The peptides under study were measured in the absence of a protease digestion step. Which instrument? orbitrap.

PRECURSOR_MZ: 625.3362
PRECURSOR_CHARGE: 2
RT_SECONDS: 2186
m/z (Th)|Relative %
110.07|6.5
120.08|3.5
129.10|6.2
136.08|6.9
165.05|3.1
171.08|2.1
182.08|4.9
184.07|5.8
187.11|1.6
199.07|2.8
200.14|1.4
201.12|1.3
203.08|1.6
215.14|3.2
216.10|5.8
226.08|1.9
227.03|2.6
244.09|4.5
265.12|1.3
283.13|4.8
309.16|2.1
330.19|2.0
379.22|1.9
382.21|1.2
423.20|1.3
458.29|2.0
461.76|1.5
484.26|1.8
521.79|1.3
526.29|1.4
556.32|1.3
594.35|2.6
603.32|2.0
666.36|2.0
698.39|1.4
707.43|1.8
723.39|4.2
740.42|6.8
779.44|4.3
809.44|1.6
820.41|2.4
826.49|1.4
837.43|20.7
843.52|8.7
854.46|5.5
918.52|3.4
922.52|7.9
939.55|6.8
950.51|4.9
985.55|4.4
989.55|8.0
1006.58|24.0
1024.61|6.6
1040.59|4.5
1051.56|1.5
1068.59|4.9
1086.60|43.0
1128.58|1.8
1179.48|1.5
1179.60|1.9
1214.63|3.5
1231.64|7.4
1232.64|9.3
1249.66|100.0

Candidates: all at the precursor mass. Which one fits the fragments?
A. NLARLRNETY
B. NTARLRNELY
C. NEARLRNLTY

(C)
b and y ion matches: 3 for A, 4 for B and 9 for C.

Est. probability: 99%
Ion assignments: 182.08 is y1+ +Y, 283.13 is y2+ +T, 666.36 is y5+ +RNL, 779.44 is y6+ +L, 1006.58 is y8+ +AR, 244.09 is b2+ +NE, 740.42 is b6+, 854.46 is b7+ +N, 1068.59 is b9+ +LT, 265.12 is y2-H2O+, 918.52 is y7-NH3+, 989.55 is y8-NH3+, 226.08 is b2-H2O+, 723.39 is b6-NH3+, 837.43 is b7-NH3+, 950.51 is b8-NH3+, 1051.56 is b9-NH3+, 526.29 is b9-NH3++, 216.10 is a2+, 1040.59 is a9+, 1249.66 is p+, 136.08 is imm(Y)